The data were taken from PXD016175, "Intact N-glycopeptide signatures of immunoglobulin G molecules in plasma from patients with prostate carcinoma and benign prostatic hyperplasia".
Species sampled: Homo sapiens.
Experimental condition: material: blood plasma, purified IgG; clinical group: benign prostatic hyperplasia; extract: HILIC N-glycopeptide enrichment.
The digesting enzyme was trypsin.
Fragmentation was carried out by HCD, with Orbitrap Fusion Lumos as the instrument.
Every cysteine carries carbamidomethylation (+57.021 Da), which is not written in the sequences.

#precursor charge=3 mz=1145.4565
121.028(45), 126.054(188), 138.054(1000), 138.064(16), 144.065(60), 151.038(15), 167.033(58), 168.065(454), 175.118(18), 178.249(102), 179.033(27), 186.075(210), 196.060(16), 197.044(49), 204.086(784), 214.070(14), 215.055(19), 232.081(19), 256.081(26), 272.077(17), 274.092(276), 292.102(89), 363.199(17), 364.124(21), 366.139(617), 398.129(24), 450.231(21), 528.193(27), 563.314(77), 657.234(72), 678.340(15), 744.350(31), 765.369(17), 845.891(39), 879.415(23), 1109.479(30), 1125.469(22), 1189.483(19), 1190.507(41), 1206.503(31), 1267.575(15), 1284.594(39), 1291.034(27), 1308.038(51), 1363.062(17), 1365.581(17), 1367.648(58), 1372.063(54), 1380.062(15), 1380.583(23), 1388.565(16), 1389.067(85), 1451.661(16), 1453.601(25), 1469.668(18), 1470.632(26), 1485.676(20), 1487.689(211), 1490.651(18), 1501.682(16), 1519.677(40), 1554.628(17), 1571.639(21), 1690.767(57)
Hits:
  YKNNSDISSTR with an N-glycan of about 2150 Da, composition not settled 90%
Precursor neutral mass: 3433.348 Da
Assignments: oxonium HexNAc fragment at 138.054, oxonium HexNAc fragment at 144.065, oxonium HexNAc-2H2O at 168.065, y1 at 175.118, oxonium HexNAc-H2O at 186.075, oxonium HexNAc at 204.086, y3 at 363.199, oxonium HexHexNAc at 366.139, y4 at 450.231, oxonium Hex2HexNAc at 528.193, y5 at 563.314, y6 at 678.340, Y1++ at 744.350, y7 at 765.369, Y2++ at 845.891, y8 at 879.415, Y1 at 1487.689, Y2 at 1690.767